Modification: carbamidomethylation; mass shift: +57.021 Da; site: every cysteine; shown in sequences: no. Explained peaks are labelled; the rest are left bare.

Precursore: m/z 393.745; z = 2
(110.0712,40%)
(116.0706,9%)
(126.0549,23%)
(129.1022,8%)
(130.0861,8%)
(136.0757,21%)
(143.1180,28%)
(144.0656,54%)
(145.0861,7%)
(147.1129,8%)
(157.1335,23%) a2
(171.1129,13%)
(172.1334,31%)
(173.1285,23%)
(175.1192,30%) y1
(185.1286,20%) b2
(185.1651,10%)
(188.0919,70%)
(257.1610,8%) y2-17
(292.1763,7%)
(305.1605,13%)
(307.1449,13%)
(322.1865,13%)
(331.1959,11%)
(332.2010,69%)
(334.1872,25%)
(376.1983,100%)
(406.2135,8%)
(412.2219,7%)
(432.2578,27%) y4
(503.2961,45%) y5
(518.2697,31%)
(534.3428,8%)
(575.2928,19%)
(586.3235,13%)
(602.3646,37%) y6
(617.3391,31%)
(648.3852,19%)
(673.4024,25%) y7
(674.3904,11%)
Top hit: LAVAASVR
P(correct): 0.99
Alternatives: nothing close
Modified residues: none
Molecular formula: C34H63N11O10
Calculated mass: 785.4759 Da
Share of listed intensity explained: 22%
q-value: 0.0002
Source protein: Hypothetical arginine and alanine rich protein (Rv2802c, P71649)
Precursor neutral mass: 785.475 Da
Order not shown by the fragments: A5-V7

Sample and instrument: Biological source: Mycobacterium tuberculosis H37Rv. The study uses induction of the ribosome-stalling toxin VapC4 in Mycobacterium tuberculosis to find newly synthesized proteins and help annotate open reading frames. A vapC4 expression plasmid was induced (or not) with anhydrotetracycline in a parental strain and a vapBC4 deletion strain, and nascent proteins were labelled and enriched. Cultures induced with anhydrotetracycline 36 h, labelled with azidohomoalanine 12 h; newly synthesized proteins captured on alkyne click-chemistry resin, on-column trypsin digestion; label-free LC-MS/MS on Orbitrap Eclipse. Protease for the digest: trypsin. Spectra from Orbitrap Eclipse.